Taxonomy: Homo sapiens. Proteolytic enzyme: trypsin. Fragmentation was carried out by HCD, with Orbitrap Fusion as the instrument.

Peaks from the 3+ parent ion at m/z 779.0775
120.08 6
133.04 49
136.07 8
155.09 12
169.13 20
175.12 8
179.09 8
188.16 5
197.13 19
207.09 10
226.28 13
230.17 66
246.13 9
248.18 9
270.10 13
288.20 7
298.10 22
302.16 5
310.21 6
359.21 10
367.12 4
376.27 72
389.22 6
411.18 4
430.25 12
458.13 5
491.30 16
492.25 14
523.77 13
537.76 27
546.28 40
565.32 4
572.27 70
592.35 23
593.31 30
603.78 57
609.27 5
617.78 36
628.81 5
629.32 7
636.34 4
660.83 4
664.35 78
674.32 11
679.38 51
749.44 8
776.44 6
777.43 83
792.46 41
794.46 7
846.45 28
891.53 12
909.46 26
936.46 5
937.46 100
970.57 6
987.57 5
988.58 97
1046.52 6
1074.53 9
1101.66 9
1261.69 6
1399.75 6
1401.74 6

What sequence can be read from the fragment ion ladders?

In neutral form, the 3+ precursor at m/z 779.0775 has a mass of 2334.211 Da.

Start at 19.018 (water plus a proton) and follow the y series from the C-terminus:
y1 376.27: +357.25 = K(+229.16)
y2 491.30: +115.03 = D
y3 592.35: +101.05 = T
y4 679.38: +87.03 = S
y5 792.46: +113.08 = L/I
y6 891.53: +99.07 = V
y7 988.58: +97.05 = P
y8 1101.66: +113.08 = L/I
y9 1261.69: +160.03 = C(+57.02)
Delta mass, final y ion to intact peptide (MH+): 1073.53 = a stretch of undetermined residues

From a start of one proton (1.007), the b ions read from the N-terminal end:
b1 359.21: +358.20 = E with the terminal +229.16
b2 430.25: +71.04 = A
b3 593.31: +163.06 = Y
b4 664.35: +71.04 = A
b5 777.43: +113.08 = L/I
b6 937.46: +160.03 = C(+57.02)
b7 1074.53: +137.07 = H

(+229.16)-EAYALC(+57.02)HC(+57.02)LPVLSTDK(+229.16), calculated mass 2334.212 Da, is the peptide that was matched. Note that the steps do not separate L from I.

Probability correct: 99%
What each peak is: {"937.46": "b6", "988.58": "y7", "777.43": "b5", "664.35": "b4", "376.27": "y1", "230.17": "cleaved tag", "679.38": "y4", "133.04": "C(cam) immonium", "792.46": "y5", "617.78": "b8 2+", "593.31": "b3", "537.76": "b7 2+", "909.46": "a6", "592.35": "y3", "298.10": "internal-C(+57.02)H", "169.13": "internal-PV-CO", "197.13": "internal-PV", "491.30": "y2", "270.10": "internal-C(+57.02)H-CO", "430.25": "b2", "891.53": "y6", "674.32": "b9 2+", "359.21": "b1", "1074.53": "b7", "1101.66": "y8", "136.07": "Y immonium", "310.21": "internal-LPV", "1046.52": "a7", "970.57": "y7-H2O", "1261.69": "y9", "458.13": "internal-C(+57.02)HC(+57.02)", "411.18": "internal-LC(+57.02)H", "565.32": "a3"}